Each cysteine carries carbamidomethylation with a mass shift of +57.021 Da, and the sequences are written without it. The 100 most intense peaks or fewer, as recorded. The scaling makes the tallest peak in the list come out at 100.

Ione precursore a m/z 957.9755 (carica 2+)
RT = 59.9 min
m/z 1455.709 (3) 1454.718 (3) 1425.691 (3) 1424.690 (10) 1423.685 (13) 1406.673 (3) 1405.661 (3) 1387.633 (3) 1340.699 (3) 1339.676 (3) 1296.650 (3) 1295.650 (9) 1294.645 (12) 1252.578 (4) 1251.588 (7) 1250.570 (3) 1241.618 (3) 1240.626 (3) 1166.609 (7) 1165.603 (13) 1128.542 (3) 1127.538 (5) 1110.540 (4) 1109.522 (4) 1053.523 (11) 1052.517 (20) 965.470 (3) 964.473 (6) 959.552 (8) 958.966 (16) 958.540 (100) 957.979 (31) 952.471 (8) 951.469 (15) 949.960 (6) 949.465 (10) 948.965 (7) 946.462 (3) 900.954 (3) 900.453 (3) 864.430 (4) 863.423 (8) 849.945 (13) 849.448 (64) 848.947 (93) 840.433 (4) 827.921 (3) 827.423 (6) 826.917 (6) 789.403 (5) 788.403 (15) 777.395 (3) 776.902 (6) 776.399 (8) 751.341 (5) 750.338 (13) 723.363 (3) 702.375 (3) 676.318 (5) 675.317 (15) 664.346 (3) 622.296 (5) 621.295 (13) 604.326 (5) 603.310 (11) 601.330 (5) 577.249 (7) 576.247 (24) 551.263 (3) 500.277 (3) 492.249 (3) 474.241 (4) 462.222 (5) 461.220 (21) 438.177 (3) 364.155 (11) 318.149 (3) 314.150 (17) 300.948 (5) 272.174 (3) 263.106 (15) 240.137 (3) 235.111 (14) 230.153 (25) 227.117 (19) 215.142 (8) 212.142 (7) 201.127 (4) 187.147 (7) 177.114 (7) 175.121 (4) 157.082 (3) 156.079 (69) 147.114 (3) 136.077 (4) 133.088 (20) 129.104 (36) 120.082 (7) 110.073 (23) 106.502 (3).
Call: DFTKEELTYLVDFSAH
Posterior probability: 99%
PTMs: none
Formula: C88H127N19O29
Explained intensity: 55%
Bonds covered: 15 of 15
Observed mass: 1913.936 Da
Fragment ions: imm(H) at 110.073; imm(F) at 120.082; imm(Y) at 136.077; y1 at 156.079; y1 iso1 at 157.082; int LT-CO at 187.147; int TK-H2O at 212.142; int LT at 215.142; y2 at 227.117; int TK at 230.153; a2 at 235.111; b2 at 263.106; y3 at 314.150; b3 at 364.155; y4 at 461.220; y4 iso1 at 462.222; b4-H2O at 474.241; b4 at 492.249; int KEEL at 500.277; y5 at 576.247; y5 iso1 at 577.249; b5 at 621.295; b5 iso1 at 622.296; y6 at 675.317; y6 iso1 at 676.318; b6 at 750.338; b6 iso1 at 751.341; y13++ at 776.399; y13++ iso1 at 776.902; y7 at 788.403; y7 iso1 at 789.403; y14++ at 826.917; y14++ iso1 at 827.423; y14++ iso2 at 827.921; b7 at 863.423; b7 iso1 at 864.430; y15++ at 900.453; y15++ iso1 at 900.954; b8-H2O at 946.462; parent-H2O++ at 948.965; parent-NH3++ at 949.465; parent-NH3++ iso1 at 949.960; y8 at 951.469; y8 iso1 at 952.471; b8 at 964.473; b8 iso1 at 965.470; y9 at 1052.517; y9 iso1 at 1053.523; b9-H2O at 1109.522; b9 at 1127.538; b9 iso1 at 1128.542; y10 at 1165.603; y10 iso1 at 1166.609; b10 at 1240.626; b10 iso1 at 1241.618; y11 at 1294.645; y11 iso1 at 1295.650; y11 iso2 at 1296.650; y12 at 1423.685; y12 iso1 at 1424.690; y12 iso2 at 1425.691; b12 at 1454.718; b12 iso1 at 1455.709

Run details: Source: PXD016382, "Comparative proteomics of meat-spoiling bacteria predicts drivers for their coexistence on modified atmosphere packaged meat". Recorded for this sample: material: bacterial cells; medium: meat simulation medium; time: exponential growth phase. The proteins underwent trypsin digestion. The instrument was Q Exactive HF-X, and the fragmentation method was HCD.